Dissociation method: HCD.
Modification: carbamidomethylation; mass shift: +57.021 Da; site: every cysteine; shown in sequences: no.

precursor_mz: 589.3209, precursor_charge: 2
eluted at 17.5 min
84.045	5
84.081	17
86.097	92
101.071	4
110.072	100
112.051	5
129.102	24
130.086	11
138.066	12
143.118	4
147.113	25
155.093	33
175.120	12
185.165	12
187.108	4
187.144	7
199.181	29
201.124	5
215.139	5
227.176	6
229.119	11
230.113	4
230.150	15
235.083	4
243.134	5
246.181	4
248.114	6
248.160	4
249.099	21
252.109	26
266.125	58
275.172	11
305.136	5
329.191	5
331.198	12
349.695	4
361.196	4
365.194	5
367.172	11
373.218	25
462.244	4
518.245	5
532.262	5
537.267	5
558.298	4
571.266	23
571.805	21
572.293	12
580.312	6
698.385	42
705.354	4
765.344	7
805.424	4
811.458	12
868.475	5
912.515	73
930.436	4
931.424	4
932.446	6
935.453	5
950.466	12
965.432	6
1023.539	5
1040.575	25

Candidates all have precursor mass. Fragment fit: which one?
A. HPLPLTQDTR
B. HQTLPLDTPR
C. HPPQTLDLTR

B fits best. b and y ion matches: 2 for A, 10 for B and 2 for C.

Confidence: 99%
Ions assigned:
84.045	imm. Q-NH3
86.097	imm. L/I
101.071	imm. Q
110.072	imm. H
175.120	y1
187.144	internal TL-CO
201.124	internal LD-CO
215.139	internal TL
229.119	internal LD
230.113	internal QT
248.114	b2-H2O
249.099	b2-NH3
266.125	b2
349.695	y6++
367.172	b3
373.218	y3
462.244	b4-H2O
580.312	prec-H2O++
698.385	y6
805.424	b7
811.458	y7
912.515	y8
1023.539	y9-NH3
1040.575	y9